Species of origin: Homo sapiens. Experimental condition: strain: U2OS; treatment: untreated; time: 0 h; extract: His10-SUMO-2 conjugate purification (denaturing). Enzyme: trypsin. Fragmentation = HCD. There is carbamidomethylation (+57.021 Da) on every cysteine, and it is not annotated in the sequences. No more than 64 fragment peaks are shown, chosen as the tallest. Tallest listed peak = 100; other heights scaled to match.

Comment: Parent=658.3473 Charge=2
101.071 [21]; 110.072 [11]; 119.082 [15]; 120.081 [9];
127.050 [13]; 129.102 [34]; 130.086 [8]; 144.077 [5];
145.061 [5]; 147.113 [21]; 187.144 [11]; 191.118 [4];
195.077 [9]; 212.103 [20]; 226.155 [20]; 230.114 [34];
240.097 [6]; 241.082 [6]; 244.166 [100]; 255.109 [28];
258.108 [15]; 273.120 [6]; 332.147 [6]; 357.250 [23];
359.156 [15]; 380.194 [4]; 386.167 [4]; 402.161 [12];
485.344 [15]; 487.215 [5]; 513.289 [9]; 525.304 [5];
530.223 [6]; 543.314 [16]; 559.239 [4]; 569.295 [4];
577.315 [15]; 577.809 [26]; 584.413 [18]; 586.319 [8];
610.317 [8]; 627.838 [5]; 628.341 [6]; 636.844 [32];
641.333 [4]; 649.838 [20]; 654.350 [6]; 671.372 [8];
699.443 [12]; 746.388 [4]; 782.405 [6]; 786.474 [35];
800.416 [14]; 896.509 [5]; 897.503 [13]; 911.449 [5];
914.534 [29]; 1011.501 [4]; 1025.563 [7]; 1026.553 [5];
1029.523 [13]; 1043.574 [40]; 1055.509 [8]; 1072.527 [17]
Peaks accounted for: 147.11 y1+, 244.17 y2+, 357.25 y3+, 485.34 y4+, 584.41 y5+, 699.44 y6+, 786.47 y7+, 914.53 y8+, 1043.57 y9+, 586.32 y10++, 145.06 b1+, 273.12 b2+, 402.16 b3+, 530.22 b4+, 1072.53 b9+, 129.10 y1-H2O+, 130.09 y1-NH3+, 226.16 y2-H2O+, 897.50 y8-NH3+, 1025.56 y9-H2O+, 1026.55 y9-NH3+, 513.29 y9-H2O++, 577.32 y10-H2O++, 577.81 y10-NH3++, 255.11 b2-H2O+, 1055.51 b9-NH3+, 649.84 precursor-NH3++, 230.11 int. QE-CO, 240.10 int. QE-H2O, 258.11 int. QE, 386.17 int. QEQ, 101.07 Q immonium
Leading candidate: (+43.01)-TQEQSDVKLPK
Confidence: 99%
Modifications: carbamylation on the N-terminus
Chemical formula: C55H94N16O21
Theoretical neutral mass: 1314.6779 Da
Bonds covered: 10 of 10
Order not fixed by the main ion series: none